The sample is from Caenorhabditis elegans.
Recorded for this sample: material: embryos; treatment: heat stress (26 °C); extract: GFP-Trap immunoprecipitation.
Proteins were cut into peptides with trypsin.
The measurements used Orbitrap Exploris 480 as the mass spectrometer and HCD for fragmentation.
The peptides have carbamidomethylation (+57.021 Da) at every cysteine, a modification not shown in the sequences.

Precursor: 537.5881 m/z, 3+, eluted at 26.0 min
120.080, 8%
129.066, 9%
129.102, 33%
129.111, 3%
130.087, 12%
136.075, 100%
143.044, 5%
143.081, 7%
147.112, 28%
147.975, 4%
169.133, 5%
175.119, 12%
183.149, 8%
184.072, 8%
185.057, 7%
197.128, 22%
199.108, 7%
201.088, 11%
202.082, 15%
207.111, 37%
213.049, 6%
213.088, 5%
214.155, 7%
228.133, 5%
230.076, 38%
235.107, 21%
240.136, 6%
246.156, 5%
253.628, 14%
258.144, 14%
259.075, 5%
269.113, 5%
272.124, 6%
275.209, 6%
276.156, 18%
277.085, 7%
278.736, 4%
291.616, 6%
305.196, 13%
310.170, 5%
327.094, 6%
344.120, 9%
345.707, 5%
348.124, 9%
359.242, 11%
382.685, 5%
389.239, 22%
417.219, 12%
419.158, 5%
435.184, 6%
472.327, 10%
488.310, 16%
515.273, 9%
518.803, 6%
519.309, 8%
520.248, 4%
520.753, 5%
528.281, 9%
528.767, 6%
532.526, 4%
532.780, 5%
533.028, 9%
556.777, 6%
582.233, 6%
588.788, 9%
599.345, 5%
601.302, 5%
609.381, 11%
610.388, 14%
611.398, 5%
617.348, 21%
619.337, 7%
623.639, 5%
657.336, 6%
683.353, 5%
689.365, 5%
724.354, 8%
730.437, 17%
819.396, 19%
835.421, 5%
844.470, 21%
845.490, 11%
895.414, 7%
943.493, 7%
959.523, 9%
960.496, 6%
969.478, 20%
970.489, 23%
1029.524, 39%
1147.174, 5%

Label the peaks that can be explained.
147.112 (y1 +K) | 275.209 (y2 +K) | 819.396 (y6) | 1029.524 (y8 +PI) | 515.273 (y8^2) | 588.788 (y9^2 +M(+15.99)) | 724.354 (y12^2 +AAE) | 235.107 (b2 +YA) | 435.184 (b4 +AE) | 582.233 (b5 +M(+15.99)) | 129.102 (y1-H2O) | 130.087 (y1-NH3) | 207.111 (a2) | 272.124 (internal AAE) | 348.124 (internal AEM(+15.99)) | 419.158 (internal AAEM(+15.99)) | 136.075 (imm Y)

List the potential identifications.
YAAEM(+15.99)PIDENWKK
Estimated confidence: very strong, 99%

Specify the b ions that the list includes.
b2, b4 and b5.

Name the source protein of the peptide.
TPR_REGION domain-containing protein (CELE_D2005.4, Q93410), residues 812 to 824.